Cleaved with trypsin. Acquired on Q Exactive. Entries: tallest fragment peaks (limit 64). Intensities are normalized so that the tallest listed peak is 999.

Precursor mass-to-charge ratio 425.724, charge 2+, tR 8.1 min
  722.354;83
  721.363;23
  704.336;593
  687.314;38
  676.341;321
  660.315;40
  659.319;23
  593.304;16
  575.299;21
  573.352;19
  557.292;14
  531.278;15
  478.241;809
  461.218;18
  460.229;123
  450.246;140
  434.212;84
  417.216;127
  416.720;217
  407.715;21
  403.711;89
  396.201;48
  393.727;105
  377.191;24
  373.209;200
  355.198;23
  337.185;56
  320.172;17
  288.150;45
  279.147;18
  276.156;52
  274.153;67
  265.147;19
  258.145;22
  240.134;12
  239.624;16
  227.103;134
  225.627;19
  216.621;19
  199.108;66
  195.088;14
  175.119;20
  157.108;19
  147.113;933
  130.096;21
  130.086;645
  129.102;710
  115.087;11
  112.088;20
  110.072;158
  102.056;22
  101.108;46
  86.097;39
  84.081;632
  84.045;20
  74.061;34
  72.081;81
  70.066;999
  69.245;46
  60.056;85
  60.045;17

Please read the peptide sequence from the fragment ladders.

Taking the precursor at m/z 425.724 with its charge of 2+, we get a neutral mass of 849.433 Da.

y ladder (C-terminus first), start = water + proton (19.018):
y1 147.113: +128.095 = K
y2 276.156: +129.043 = E
y3 373.209: +97.053 = P
y5 531.278: +158.069 = possibly A + S, or G + T
Beyond the last y ion, up to the whole peptide (MH+): 319.16 = possibly R + Y

Reading from the N-terminal end, the b series starts at a proton (1.007):
b2 320.172: +319.165 = possibly R + Y
b3 377.191: +57.019 = G
b4 478.241: +101.050 = T
b5 575.299: +97.058 = P
b6 704.336: +129.037 = E
Interval from the last b ion to the full peptide (MH+ less H2O): 128.09 = K

Result: {319.165}GTPEK, incomplete where a mass is shown.

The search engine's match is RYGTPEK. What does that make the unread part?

319.165 Da is RY, whose residues add up to 319.164.
Whole peptide: calculated 849.434 Da, measured 849.433.

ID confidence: 99%
Peak labels: Imm-P 70.066; Imm-T 74.061; Imm-E-H2O 84.045; Imm-K-NH3 84.081; Imm-K 101.108; Imm-E 102.056; Imm-R-NH3 112.088; y1-H2O+ 129.102; y1-NH3+ 130.086; y1+ 147.113; internal TP 199.108; internal PE 227.103; b4++ 239.624; y2-H2O+ 258.145; y2+ 276.156; b5-H2O++ 279.147; b5++ 288.150; b2+ 320.172; y3-H2O+ 355.198; y3+ 373.209; b3+ 377.191; precursor-H2O++ 416.720; precursor-NH3++ 417.216; a4+ 450.246; b4-H2O+ 460.229; b4-NH3+ 461.218; b4+ 478.241; y5+ 531.278; b5+ 575.299; a6+ 676.341; b6-NH3+ 687.314; b6+ 704.336